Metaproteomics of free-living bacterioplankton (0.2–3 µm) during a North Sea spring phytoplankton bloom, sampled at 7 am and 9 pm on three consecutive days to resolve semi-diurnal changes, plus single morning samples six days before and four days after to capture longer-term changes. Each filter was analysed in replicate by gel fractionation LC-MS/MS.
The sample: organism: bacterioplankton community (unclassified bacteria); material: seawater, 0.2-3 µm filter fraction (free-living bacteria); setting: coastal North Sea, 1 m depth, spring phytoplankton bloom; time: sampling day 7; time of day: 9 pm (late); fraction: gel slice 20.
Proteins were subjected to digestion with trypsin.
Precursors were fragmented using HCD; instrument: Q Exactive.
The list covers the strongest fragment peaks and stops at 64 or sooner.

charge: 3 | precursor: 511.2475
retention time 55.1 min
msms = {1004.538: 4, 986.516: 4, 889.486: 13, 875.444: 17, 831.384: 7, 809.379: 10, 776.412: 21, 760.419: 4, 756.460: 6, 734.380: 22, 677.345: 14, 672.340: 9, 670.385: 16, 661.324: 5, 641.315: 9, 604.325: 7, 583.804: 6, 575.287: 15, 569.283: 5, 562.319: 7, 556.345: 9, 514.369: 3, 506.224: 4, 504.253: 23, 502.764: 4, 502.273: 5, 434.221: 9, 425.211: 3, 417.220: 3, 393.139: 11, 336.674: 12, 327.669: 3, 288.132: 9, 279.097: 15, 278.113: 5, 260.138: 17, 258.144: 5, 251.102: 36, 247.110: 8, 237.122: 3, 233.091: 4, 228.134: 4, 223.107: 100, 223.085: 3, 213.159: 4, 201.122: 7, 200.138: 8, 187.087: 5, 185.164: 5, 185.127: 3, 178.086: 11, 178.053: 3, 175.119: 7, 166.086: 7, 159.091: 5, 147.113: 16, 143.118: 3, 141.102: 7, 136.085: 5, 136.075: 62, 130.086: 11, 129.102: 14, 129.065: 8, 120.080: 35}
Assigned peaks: 129.102 y1-H2O, 130.086 y1-NH3, 136.075 imm Y, 147.113 y1, 185.164 internal LV-CO, 200.138 internal NL-CO, 213.159 internal LV, 223.107 a2, 228.134 internal NL, 233.091 b2-H2O, 251.102 b2, 258.144 y2-H2O, 278.113 internal YN, 279.097 internal YD, 393.139 internal DYN, 434.221 y4, 502.273 y9(2+), 506.224 internal DYNL, 562.319 y5, 575.287 y10-NH3(2+), 583.804 y10(2+), 641.315 y11(2+), 677.345 y6, 776.412 y7, 986.516 y9-NH3
Suggested sequence: SYDYNLVDKSAEK (firm, 99%)
PTMs: none | Calculated mass: 1530.7202 Da | Mass error: +0.3 ppm | Order not shown by the fragments: S1-Y2, N5-L6, S10-E12